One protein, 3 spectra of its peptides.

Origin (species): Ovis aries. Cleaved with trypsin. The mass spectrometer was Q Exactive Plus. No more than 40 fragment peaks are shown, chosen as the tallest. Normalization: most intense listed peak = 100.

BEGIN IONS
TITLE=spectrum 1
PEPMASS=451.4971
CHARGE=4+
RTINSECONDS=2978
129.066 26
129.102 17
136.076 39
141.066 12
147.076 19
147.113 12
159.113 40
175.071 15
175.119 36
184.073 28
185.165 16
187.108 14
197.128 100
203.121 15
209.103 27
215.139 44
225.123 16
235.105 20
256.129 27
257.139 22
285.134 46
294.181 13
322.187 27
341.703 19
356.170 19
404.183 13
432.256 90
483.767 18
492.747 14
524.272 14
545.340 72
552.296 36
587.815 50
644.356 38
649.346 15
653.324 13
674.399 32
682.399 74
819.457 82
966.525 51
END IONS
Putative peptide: ELSSVLAHFHHIGSIR, very high
Assigned peaks:
| m/z | ion |
|---|---|
| 147.076 | int. SS-CO |
| 159.113 | int. SV-CO |
| 175.071 | int. SS |
| 175.119 | y_1 |
| 187.108 | int. SV |
| 209.103 | int. AH |
| 215.139 | a_2 |
| 225.123 | b_2-H2O |
| 257.139 | int. HF-CO |
| 285.134 | int. HF |
| 322.187 | int. LAH |
| 341.703 | y_6(2+) |
| 356.170 | int. AHF |
| 432.256 | y_4 |
| 483.767 | y_8(2+) |
| 545.340 | y_5 |
| 552.296 | y_9(2+) |
| 587.815 | y_10(2+) |
| 644.356 | y_11(2+) |
| 682.399 | y_6 |
| 819.457 | y_7 |
| 966.525 | y_8 |

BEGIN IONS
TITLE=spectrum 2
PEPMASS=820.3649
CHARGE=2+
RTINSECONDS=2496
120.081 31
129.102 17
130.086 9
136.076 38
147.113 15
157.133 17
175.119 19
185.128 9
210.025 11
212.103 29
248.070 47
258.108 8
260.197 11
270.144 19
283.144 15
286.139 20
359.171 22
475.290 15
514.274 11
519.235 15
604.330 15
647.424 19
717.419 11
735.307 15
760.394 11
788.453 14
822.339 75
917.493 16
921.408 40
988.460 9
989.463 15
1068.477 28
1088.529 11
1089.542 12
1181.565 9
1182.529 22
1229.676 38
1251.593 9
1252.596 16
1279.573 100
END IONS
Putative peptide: SC(+57.02)LPNFVSSESC(+57.02)PR, very high
Assigned peaks:
| m/z | ion |
|---|---|
| 120.081 | immonium F |
| 175.119 | y_1 |
| 212.103 | int. PN |
| 248.070 | b_2 |
| 359.171 | int. PNF |
| 519.235 | y_4 |
| 735.307 | y_6 |
| 822.339 | y_7 |
| 921.408 | y_8 |
| 1068.477 | y_9 |
| 1182.529 | y_10 |
| 1279.573 | y_11 |

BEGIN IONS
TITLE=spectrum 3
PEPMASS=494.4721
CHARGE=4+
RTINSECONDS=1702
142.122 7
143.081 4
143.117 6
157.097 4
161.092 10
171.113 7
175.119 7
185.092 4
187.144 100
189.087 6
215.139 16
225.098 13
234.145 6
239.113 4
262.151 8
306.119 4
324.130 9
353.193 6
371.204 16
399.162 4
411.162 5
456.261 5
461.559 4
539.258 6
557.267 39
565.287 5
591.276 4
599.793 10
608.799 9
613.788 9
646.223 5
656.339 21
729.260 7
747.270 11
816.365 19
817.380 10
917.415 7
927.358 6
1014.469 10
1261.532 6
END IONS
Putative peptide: TLTSSSHSC(+57.02)PTC(+57.02)VGEHSK, very high
Assigned peaks:
| m/z | ion |
|---|---|
| 157.097 | int. VG |
| 161.092 | int. TS-CO |
| 187.144 | a_2 |
| 189.087 | int. TS |
| 215.139 | b_2 |
| 225.098 | int. SH |
| 234.145 | y_2 |
| 306.119 | int. GEH-H2O |
| 324.130 | int. GEH |
| 353.193 | y_3-H2O |
| 371.204 | y_3 |
| 399.162 | int. SSSH |
| 411.162 | int. GEHS |
| 539.258 | y_5-H2O |
| 557.267 | y_5 |
| 656.339 | y_6 |
| 816.365 | y_7 |
| 917.415 | y_8 |
| 1014.469 | y_9 |
| 1261.532 | y_11 |

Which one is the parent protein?
LY6/PLAUR domain containing 4 (LYPD4, A0AC11EUT0).

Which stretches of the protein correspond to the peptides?
TLTSSSHSCPTCVGEHSK (198-215), SCLPNFVSSESCPR (216-229), ELSSVLAHFHHIGSIR (258-273).

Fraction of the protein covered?
48 of 310 residues (15%).